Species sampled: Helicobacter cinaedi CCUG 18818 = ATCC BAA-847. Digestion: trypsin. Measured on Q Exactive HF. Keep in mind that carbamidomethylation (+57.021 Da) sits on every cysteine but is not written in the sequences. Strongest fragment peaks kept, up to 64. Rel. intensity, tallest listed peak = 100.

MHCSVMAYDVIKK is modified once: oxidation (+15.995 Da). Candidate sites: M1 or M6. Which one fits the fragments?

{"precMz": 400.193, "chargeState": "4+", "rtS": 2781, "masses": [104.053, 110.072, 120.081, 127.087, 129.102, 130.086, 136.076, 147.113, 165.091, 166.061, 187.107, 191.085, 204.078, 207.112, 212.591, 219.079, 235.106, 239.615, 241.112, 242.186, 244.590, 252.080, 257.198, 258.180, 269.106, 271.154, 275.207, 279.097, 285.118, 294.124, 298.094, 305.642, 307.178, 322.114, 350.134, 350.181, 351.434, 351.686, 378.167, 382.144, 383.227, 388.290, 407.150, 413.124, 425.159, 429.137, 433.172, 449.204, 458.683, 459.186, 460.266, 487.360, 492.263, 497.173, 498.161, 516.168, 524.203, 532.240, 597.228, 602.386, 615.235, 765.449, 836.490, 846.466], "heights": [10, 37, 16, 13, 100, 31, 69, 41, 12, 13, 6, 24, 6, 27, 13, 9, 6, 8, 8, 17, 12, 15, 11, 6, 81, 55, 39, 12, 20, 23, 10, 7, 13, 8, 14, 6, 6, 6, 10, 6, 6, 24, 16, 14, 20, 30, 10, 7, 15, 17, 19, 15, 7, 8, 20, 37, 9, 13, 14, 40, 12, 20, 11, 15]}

MHCSVM[Oxidation]AYDVIKK, modified at M6. Take b2 at 269.106, b3 at 429.137 and b4 at 516.168: this evidence fits M6 and not M1.

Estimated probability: 0.99
Assignments: 104.053 imm M; 110.072 imm H; 129.102 y1-H2O; 130.086 y1-NH3; 136.076 imm Y; 147.113 y1; 187.107 internal-SV; 191.085 internal-M[Oxidation]A-CO; 207.112 internal-AY-CO; 219.079 internal-M[Oxidation]A; 235.106 internal-AY; 241.112 a2; 242.186 internal-IK; 257.198 y2-H2O; 258.180 y2-NH3; 269.106 b2; 275.207 y2; 279.097 internal-YD; 298.094 internal-HC; 350.134 internal-AYD; 378.167 internal-YDV; 382.144 internal-M[Oxidation]AY; 383.227 y6^2; 388.290 y3; 429.137 b3; 449.204 internal-AYDV; 460.266 y8-CH4SO^2; 487.360 y4; 492.263 y8^2; 497.173 internal-M[Oxidation]AYD; 498.161 b4-H2O; 516.168 b4; 597.228 b5-H2O; 602.386 y5; 615.235 b5; 765.449 y6; 836.490 y7